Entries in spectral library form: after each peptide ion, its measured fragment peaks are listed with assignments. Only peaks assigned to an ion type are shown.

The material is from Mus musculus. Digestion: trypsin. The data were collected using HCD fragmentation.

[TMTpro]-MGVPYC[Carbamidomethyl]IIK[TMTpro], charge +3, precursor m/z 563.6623
m/z=136.076; rel_int=14; ion=immonium Y
m/z=233.129; rel_int=98; ion=PY-CO internal
m/z=246.127; rel_int=80; ion=C[Carbamidomethyl]I-CO internal
m/z=261.123; rel_int=77; ion=PY internal
m/z=274.122; rel_int=30; ion=C[Carbamidomethyl]I internal
m/z=282.706; rel_int=16; ion=y2 2+
m/z=305.215; rel_int=20; ion=whole tag
m/z=421.154; rel_int=113; ion=PYC[Carbamidomethyl] internal
m/z=436.255; rel_int=39; ion=b1
m/z=451.320; rel_int=502; ion=y1
m/z=493.277; rel_int=143; ion=b2
m/z=534.239; rel_int=14; ion=PYC[Carbamidomethyl]I internal
m/z=549.321; rel_int=23; ion=y6 2+
m/z=592.344; rel_int=1000; ion=b3
m/z=677.488; rel_int=202; ion=y3
m/z=824.466; rel_int=45; ion=a5
m/z=837.519; rel_int=98; ion=y4
m/z=852.461; rel_int=237; ion=b5
m/z=984.497; rel_int=29; ion=a6
m/z=1000.582; rel_int=24; ion=y5
m/z=1012.492; rel_int=150; ion=b6
m/z=1125.576; rel_int=37; ion=b7
Probability: 0.99

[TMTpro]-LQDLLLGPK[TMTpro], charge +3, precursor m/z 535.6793
m/z=155.081; rel_int=33; ion=GP internal
m/z=171.113; rel_int=15; ion=LG internal
m/z=199.180; rel_int=33; ion=LL-CO internal
m/z=227.175; rel_int=23; ion=LL internal
m/z=244.093; rel_int=18; ion=QD internal
m/z=274.690; rel_int=592; ion=y2 2+
m/z=284.197; rel_int=15; ion=LLG internal
m/z=303.201; rel_int=128; ion=y3 2+
m/z=305.214; rel_int=36; ion=whole tag
m/z=418.298; rel_int=85; ion=b1
m/z=451.320; rel_int=370; ion=y1
m/z=546.357; rel_int=57; ion=b2
m/z=548.372; rel_int=670; ion=y2
m/z=587.384; rel_int=21; ion=y3-H2O
m/z=605.393; rel_int=740; ion=y3
m/z=661.383; rel_int=883; ion=b3
m/z=718.478; rel_int=229; ion=y4
m/z=746.473; rel_int=40; ion=a4
m/z=774.467; rel_int=1000; ion=b4
m/z=831.562; rel_int=24; ion=y5
m/z=859.557; rel_int=40; ion=a5
m/z=869.541; rel_int=16; ion=b5-H2O
m/z=887.551; rel_int=746; ion=b5
m/z=1000.636; rel_int=89; ion=b6
m/z=1057.657; rel_int=92; ion=b7
Probability: 0.99

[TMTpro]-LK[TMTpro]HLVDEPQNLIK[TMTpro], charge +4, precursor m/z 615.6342
m/z=110.071; rel_int=148; ion=immonium H
m/z=226.119; rel_int=143; ion=PQ internal
m/z=227.103; rel_int=243; ion=EP internal
m/z=305.214; rel_int=103; ion=whole tag
m/z=329.892; rel_int=119; ion=b3 3+
m/z=340.161; rel_int=131; ion=PQN internal
m/z=367.586; rel_int=128; ion=b4 3+
m/z=425.804; rel_int=162; ion=b2 2+
m/z=438.951; rel_int=316; ion=b6 3+
m/z=451.320; rel_int=1000; ion=y1
m/z=481.965; rel_int=223; ion=b7 3+
m/z=494.333; rel_int=401; ion=b3 2+
m/z=514.316; rel_int=199; ion=b8 3+
m/z=550.876; rel_int=281; ion=b4 2+
m/z=557.003; rel_int=155; ion=b9 3+
m/z=564.404; rel_int=662; ion=y2
m/z=595.017; rel_int=126; ion=b10 3+
m/z=600.409; rel_int=273; ion=b5 2+
m/z=657.923; rel_int=460; ion=b6 2+
m/z=677.488; rel_int=104; ion=y3
m/z=722.445; rel_int=721; ion=b7 2+
m/z=791.530; rel_int=117; ion=y4
m/z=835.000; rel_int=115; ion=b9 2+
m/z=892.022; rel_int=109; ion=b10 2+
Probability: 0.99

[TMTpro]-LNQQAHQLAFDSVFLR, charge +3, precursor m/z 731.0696
m/z=120.081; rel_int=239; ion=immonium F
m/z=175.119; rel_int=355; ion=y1
m/z=209.103; rel_int=104; ion=AH internal
m/z=266.125; rel_int=160; ion=HQ internal
m/z=305.214; rel_int=117; ion=whole tag
m/z=418.298; rel_int=290; ion=b1
m/z=498.781; rel_int=448; ion=b6 2+
m/z=532.342; rel_int=257; ion=b2
m/z=562.810; rel_int=671; ion=b7 2+
m/z=619.352; rel_int=268; ion=b8 2+
m/z=621.372; rel_int=719; ion=y5
m/z=654.871; rel_int=169; ion=b9 2+
m/z=660.400; rel_int=292; ion=b3
m/z=666.856; rel_int=149; ion=y11 2+
m/z=725.396; rel_int=159; ion=parent-NH3 3+
m/z=725.729; rel_int=332; ion=parent-NH3 3+ 13C
m/z=736.398; rel_int=230; ion=y6
m/z=785.919; rel_int=125; ion=b11 2+
m/z=788.458; rel_int=457; ion=b4
m/z=831.500; rel_int=102; ion=a5
m/z=859.496; rel_int=903; ion=b5
m/z=883.467; rel_int=413; ion=y7
m/z=954.504; rel_int=821; ion=y8
m/z=996.556; rel_int=94; ion=b6
m/z=1067.588; rel_int=1000; ion=y9
m/z=1177.636; rel_int=89; ion=y10-H2O
m/z=1178.624; rel_int=237; ion=y10-NH3
m/z=1195.646; rel_int=650; ion=y10
m/z=1332.707; rel_int=275; ion=y11
m/z=1403.743; rel_int=145; ion=y12
Probability: 0.99

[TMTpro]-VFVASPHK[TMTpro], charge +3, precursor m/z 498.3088
m/z=120.081; rel_int=98; ion=immonium F
m/z=207.124; rel_int=127; ion=PH-CO internal
m/z=235.119; rel_int=225; ion=PH internal
m/z=294.693; rel_int=662; ion=y2 2+
m/z=305.214; rel_int=155; ion=whole tag
m/z=343.219; rel_int=693; ion=y3 2+
m/z=386.735; rel_int=80; ion=y4 2+
m/z=404.282; rel_int=302; ion=b1
m/z=451.320; rel_int=1000; ion=y1
m/z=492.305; rel_int=144; ion=parent-H2O 3+
m/z=551.351; rel_int=564; ion=b2
m/z=588.379; rel_int=437; ion=y2
m/z=650.419; rel_int=620; ion=b3
m/z=685.431; rel_int=478; ion=y3
m/z=721.456; rel_int=593; ion=b4
m/z=772.463; rel_int=93; ion=y4
m/z=780.493; rel_int=65; ion=a5
m/z=790.477; rel_int=233; ion=b5-H2O
m/z=808.488; rel_int=522; ion=b5
m/z=843.501; rel_int=92; ion=y5
Probability: 0.99

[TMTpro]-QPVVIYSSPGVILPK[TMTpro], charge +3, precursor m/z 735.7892
m/z=136.076; rel_int=147; ion=immonium Y
m/z=155.081; rel_int=140; ion=PG internal
m/z=242.113; rel_int=35; ion=SPG internal
m/z=254.150; rel_int=160; ion=PGV internal
m/z=274.690; rel_int=62; ion=y2 2+
m/z=305.214; rel_int=27; ion=whole tag
m/z=367.234; rel_int=95; ion=PGVI internal
m/z=433.273; rel_int=221; ion=b1
m/z=451.320; rel_int=140; ion=y1
m/z=480.318; rel_int=39; ion=PGVIL internal
m/z=514.346; rel_int=33; ion=y7 2+
m/z=548.372; rel_int=1000; ion=y2
m/z=629.395; rel_int=185; ion=b3
m/z=661.457; rel_int=217; ion=y3
m/z=728.463; rel_int=481; ion=b4
m/z=774.542; rel_int=127; ion=y4
m/z=841.547; rel_int=361; ion=b5
m/z=930.630; rel_int=25; ion=y6
m/z=1004.610; rel_int=153; ion=b6
m/z=1027.684; rel_int=109; ion=y7
m/z=1073.632; rel_int=43; ion=b7-H2O
m/z=1091.642; rel_int=97; ion=b7
m/z=1160.663; rel_int=164; ion=b8-H2O
m/z=1178.674; rel_int=141; ion=b8
Probability: 0.99